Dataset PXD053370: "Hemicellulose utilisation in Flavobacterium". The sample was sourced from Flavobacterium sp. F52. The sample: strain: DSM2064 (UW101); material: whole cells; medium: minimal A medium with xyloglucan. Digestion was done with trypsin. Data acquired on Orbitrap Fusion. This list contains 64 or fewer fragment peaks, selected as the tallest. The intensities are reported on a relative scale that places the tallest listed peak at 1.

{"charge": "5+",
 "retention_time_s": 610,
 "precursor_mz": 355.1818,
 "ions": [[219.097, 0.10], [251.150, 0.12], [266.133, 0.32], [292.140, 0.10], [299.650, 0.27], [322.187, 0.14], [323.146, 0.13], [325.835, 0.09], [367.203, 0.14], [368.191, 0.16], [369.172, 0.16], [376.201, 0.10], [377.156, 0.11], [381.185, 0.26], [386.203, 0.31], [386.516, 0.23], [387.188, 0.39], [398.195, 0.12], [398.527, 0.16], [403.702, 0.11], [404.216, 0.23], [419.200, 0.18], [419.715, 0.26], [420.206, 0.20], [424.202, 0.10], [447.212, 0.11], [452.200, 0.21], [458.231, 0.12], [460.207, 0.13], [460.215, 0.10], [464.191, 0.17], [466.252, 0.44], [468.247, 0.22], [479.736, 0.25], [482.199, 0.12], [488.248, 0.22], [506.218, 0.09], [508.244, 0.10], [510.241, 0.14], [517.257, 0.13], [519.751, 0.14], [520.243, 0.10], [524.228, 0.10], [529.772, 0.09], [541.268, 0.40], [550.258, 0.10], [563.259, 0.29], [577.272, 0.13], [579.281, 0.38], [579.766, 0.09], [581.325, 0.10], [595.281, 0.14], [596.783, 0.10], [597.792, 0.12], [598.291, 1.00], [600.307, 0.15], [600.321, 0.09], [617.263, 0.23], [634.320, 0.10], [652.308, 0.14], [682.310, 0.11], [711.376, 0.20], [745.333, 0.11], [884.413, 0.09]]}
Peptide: QLHGLTM[+15.9949]HSERPGHR
Posterior probability: 90%
Modified residues: oxidation on M7; Precursor error: +1.7 ppm; Intensity explained: 15%; Cleavages seen: 4 of 14; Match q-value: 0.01; Measured neutral mass: 1770.873 Da
Peak labels: 325.835: y8 3+ | 367.203: y6-H2O 2+ | 376.201: y6 2+ | 419.200: b4-NH3 | 419.715: y7 2+ | 466.252: y4 | 479.736: y8-NH3 2+ | 488.248: y8 2+